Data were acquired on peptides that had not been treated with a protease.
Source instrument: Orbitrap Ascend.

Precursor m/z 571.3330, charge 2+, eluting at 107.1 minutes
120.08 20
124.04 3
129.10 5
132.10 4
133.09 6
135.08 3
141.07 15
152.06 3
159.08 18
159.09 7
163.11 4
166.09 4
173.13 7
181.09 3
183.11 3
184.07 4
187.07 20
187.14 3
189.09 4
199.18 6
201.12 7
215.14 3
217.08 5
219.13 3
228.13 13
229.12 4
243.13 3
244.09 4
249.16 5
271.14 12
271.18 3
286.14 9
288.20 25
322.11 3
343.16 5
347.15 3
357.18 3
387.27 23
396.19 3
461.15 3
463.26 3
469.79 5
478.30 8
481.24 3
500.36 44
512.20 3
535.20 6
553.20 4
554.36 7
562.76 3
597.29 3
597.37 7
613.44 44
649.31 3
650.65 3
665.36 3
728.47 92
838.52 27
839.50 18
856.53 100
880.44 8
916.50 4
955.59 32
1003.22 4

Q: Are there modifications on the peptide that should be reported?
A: Modifications to report: none.

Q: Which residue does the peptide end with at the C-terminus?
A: Leucine or isoleucine (L/I)

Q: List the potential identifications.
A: GEVQDLLVRL [almost certain]

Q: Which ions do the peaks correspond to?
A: y1 (132.10) | y2 (288.20) | y3 (387.27) | y4 (500.36) | y5 (613.44) | y6 (728.47) | y7 (856.53) | y8 (955.59) | y8++ (478.30) | b2 (187.07) | b3 (286.14) | y2-NH3 (271.18) | y7-H2O (838.52) | y7-NH3 (839.50) | y8-NH3++ (469.79) | b4-H2O (396.19) | b5-NH3 (512.20) | a2 (159.08) | int EV-CO (201.12) | int VQ (228.13) | int EV (229.12) | int QD (244.09) | int VQD (343.16) | int EVQ (357.18)

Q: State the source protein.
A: Bromodomain adjacent to zinc finger domain protein 2A (BAZ2A, Q9UIF9), residues 894 to 903 (other genes whose proteins hold it: 1).